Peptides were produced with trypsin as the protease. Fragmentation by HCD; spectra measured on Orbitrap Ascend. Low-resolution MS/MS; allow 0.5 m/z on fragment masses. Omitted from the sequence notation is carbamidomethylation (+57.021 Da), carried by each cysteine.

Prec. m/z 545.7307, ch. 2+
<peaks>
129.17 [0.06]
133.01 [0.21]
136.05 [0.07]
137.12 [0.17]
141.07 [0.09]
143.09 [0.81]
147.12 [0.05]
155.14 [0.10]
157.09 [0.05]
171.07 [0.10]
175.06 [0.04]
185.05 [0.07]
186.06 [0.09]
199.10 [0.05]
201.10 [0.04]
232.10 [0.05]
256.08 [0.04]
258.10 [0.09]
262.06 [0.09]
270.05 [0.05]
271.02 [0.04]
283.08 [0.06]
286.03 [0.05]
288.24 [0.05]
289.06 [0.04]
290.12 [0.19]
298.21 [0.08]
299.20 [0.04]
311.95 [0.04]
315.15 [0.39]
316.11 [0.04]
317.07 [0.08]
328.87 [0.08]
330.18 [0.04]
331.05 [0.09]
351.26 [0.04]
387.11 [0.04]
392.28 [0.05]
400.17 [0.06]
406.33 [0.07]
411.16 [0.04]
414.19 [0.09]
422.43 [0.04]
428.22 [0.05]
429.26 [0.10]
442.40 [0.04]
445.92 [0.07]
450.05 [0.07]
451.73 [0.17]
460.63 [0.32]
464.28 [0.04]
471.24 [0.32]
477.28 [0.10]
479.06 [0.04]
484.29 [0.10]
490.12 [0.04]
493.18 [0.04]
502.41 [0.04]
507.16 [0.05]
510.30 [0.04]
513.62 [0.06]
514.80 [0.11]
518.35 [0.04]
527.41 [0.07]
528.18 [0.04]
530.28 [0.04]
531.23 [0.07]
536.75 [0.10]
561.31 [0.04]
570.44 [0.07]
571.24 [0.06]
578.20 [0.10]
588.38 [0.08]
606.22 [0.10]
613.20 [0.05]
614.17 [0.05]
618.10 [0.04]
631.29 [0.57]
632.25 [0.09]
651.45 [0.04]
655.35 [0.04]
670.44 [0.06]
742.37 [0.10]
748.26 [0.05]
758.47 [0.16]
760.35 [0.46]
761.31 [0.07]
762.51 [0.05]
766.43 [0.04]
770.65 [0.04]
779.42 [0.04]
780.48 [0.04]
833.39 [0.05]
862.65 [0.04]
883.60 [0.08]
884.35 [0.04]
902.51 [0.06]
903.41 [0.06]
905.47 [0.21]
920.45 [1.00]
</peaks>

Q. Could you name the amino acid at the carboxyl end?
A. Lysine, written K.

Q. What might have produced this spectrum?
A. GICECGVCK[Label:13C(6)15N(2)]
Est. probability: 0.99

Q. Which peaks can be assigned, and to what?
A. 920.45 (y7), 143.09 (a2), 631.29 (y5), 760.35 (y6), 315.15 (y2), 471.24 (y4), 460.63 (y7²⁺), 137.12 (y1-H2O), 451.73 (y7-H2O²⁺), 171.07 (b2), 536.75 (p-H2O²⁺), 742.37 (y6-H2O), 155.14 (y1), 414.19 (y3), 331.05 (b3), 632.25 (y5 M+1), 298.21 (y2-NH3), 761.31 (y6 M+1)

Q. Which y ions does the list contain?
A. y1, y2, y3, y4, y5, y6 and y7.

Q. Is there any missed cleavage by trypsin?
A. No missed cleavages.